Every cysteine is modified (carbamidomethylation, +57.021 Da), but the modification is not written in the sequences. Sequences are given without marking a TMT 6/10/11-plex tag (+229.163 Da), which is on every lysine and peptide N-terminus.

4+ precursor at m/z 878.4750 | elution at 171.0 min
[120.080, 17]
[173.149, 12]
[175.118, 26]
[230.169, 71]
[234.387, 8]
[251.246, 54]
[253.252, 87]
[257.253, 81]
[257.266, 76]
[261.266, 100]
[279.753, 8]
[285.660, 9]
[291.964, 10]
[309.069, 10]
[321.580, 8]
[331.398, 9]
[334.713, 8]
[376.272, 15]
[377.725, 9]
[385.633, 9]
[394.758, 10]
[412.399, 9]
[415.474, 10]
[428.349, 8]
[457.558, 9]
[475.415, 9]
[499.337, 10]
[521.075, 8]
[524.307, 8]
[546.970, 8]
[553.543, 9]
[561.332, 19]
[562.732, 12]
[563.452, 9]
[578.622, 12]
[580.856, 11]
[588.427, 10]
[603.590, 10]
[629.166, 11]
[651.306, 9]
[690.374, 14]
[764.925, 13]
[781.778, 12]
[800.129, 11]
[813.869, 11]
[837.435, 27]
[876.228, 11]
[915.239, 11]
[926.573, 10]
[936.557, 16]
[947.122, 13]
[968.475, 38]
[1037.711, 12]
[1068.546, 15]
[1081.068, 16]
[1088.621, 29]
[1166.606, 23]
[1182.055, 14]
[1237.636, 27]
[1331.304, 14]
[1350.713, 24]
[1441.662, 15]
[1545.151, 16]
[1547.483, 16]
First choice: TKVDADANDQTAKDLAVVMFETATLR (strong, 90%)
Modifications: only the fixed ones
Calculated mass: 3509.9008 Da
Explained intensity: 27%
Bond coverage: 9 of 25
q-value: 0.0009
Peak labels: 230.17 intact tag | 968.48 y8 | 1088.62 b6 | 1237.64 y11 | 837.44 y7 | 175.12 y1 | 1350.71 y12 | 1166.61 y10 | 561.33 y5 | 120.08 imm(F) | 1081.07 b14^2 | 690.37 y6

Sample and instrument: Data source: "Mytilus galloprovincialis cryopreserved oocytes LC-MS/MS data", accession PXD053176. The sample was prepared from Mytilus galloprovincialis. The sample: material: oocytes; multiplexed conditions: seawater control, DMSO 1.5 M, ethylene glycol 1.5 M, each cryoprotectant with flash freezing or monitored slow freezing; fraction: 7. Peptides were generated by digestion with trypsin. The mass spectrometer used for acquisition was LTQ Orbitrap Elite.